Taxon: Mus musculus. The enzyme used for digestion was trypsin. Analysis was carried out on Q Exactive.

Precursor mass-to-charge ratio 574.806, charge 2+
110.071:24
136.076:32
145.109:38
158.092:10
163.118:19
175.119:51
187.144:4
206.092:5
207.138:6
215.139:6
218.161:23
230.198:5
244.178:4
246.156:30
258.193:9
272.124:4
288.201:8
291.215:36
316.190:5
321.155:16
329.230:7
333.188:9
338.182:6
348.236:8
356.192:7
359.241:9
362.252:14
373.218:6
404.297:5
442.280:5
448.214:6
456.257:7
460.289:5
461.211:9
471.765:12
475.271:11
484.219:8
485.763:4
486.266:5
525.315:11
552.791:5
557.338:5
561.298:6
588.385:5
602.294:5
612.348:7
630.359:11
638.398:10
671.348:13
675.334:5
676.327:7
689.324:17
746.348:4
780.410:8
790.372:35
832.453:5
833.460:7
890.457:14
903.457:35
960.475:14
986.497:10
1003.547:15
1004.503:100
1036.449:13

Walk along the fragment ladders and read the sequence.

The precursor ion at m/z 574.806 carries charge 2+, so its neutral mass is 1147.597 Da.

In the y series, reading runs from the C-terminus and begins at water plus a proton (19.018):
y1 175.119: +156.101 = R
y2 338.182: +163.063 = Y
y4 602.294: +264.112 = a gap (could be T + Y, in either order)
y5 689.324: +87.030 = S
y6 790.372: +101.048 = T
y7 903.457: +113.085 = L/I
Gap between the last y ion and the whole peptide (MH+): 245.15 = T with the terminal +144.10

b ladder, starting at 1.007 for a proton, read from the N-terminus:
b1 246.156: +245.149 = T with the terminal +144.10
b2 359.241: +113.085 = L/I
b3 460.289: +101.048 = T

Together the steps give (+144.10)-TLTS(264.112 Da)YR, with each open stretch written as its mass. Each L may be isoleucine.

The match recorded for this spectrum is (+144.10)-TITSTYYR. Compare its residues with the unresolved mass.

264.112 Da is TY, whose residues add up to 264.111.
Total: 1147.600 Da calculated, 1147.597 Da from the precursor.

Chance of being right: 99%
Annotation:
mz,ion
136.08,imm(Y)
145.11,cleaved tag
158.09,y1-NH3
175.12,y1
218.16,a1
246.16,b1
321.16,y2-NH3
338.18,y2
359.24,b2
442.28,b3-H2O
460.29,b3
484.22,y3-NH3
602.29,y4
630.36,b5-H2O
689.32,y5
790.37,y6
903.46,y7